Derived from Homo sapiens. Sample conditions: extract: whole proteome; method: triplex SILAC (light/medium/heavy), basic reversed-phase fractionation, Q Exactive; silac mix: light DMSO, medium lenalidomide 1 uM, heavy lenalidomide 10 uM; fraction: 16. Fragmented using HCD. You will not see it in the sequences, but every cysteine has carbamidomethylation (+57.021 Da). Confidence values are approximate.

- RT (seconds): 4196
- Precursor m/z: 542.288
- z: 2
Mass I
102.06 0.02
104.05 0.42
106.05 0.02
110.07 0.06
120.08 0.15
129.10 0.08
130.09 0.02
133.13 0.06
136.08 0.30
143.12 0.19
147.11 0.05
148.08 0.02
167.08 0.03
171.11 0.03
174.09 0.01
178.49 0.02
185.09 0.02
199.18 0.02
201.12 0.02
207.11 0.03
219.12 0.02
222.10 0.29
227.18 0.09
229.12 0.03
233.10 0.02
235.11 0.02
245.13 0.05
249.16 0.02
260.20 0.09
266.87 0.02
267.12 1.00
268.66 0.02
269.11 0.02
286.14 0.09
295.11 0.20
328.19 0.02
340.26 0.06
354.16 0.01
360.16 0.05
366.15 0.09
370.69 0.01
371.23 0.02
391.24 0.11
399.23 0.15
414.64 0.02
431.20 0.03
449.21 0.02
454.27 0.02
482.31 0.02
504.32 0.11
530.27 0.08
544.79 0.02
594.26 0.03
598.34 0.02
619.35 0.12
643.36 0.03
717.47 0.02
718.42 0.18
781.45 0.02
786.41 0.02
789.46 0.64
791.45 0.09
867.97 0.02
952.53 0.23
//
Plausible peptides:
* MYAVDLMLK [99%]
Calculated mass: 1082.5504 Da | Matched intensity: 75% | Backbone bonds with an ion: 8 of 8
Matched peaks: imm(M) at 104.05, y1-H2O at 129.10, y1-NH3 at 130.09, imm(Y) at 136.08, int(AV-CO) at 143.12, y1 at 147.11, int(AV) at 171.11, int(DL-CO) at 201.12, int(YA-CO) at 207.11, int(DL) at 229.12, int(YA) at 235.11, int(LM) at 245.13, y2 at 260.20, a2 at 267.12, int(AVD) at 286.14, b2 at 295.11, int(VDL) at 328.19, int(DLM) at 360.16, b3 at 366.15, y3 at 391.24, int(AVDL) at 399.23, int(YAVD) at 449.21, y4 at 504.32, y5 at 619.35, y6 at 718.42, y7 at 789.46, y8 at 952.53